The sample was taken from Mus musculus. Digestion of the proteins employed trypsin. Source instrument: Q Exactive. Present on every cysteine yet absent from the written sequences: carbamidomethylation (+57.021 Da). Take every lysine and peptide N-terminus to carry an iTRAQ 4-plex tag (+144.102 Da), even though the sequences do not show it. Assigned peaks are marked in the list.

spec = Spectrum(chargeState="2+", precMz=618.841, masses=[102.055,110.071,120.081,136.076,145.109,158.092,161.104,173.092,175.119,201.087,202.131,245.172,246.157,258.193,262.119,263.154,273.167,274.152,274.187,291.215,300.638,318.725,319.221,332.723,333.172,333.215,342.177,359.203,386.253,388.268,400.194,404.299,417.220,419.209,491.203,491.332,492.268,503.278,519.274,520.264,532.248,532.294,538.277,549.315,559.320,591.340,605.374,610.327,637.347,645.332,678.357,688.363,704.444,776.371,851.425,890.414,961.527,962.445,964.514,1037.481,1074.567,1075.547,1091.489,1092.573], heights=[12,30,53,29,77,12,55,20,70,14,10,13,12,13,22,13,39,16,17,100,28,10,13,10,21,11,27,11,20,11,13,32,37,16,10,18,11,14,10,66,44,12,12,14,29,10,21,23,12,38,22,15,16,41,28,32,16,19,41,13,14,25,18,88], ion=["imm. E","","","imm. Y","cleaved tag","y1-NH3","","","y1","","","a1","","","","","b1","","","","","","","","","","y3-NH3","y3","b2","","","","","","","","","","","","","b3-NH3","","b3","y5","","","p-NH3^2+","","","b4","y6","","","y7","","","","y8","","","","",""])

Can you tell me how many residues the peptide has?
The peptide has 9 residues.

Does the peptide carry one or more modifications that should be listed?
No reportable modification.

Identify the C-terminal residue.
R (arginine).

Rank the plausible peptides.
QLYELSPSR - confident